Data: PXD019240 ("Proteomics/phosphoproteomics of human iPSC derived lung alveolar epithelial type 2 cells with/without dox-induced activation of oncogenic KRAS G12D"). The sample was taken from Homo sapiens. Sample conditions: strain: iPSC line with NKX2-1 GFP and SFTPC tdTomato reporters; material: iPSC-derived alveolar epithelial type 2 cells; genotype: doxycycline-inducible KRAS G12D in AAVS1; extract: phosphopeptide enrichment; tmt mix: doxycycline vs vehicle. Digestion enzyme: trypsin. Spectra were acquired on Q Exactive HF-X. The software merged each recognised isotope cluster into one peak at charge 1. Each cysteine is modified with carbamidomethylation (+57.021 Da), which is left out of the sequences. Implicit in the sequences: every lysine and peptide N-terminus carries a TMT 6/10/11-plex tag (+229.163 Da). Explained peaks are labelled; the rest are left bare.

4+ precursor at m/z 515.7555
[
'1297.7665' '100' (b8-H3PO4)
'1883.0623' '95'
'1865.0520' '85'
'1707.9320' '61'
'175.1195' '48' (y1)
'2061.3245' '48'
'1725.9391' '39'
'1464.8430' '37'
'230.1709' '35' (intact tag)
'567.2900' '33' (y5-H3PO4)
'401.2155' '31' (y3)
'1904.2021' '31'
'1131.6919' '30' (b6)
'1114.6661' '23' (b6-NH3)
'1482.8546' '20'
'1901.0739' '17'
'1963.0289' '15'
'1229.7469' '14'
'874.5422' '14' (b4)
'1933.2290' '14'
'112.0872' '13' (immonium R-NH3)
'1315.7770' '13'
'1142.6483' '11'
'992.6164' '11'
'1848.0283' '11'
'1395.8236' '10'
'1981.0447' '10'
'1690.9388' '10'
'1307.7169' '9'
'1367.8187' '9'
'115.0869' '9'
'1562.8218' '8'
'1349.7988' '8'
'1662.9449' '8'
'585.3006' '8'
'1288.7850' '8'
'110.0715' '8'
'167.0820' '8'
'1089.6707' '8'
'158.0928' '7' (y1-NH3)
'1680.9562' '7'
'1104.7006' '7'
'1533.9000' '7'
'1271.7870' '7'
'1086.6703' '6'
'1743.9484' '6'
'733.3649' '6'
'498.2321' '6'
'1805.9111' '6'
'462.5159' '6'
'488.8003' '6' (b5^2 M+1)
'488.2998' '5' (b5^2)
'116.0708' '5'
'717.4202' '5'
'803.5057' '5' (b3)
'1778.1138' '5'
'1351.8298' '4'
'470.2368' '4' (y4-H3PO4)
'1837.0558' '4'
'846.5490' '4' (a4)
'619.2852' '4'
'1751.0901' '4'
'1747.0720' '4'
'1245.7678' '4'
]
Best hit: EKSATRPS[Phospho]PS[Phospho]PER (prob. 99%)
PTMs: phosphorylation on S8 and phosphorylation on S10 | Elemental formula: C75[13C]8H142N22[15N]2O32P2 | Precursor error: +1.1 ppm | Backbone bonds with an ion: 6 of 12 | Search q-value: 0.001 | Organism: Homo sapiens | Measured neutral mass: 2058.993 Da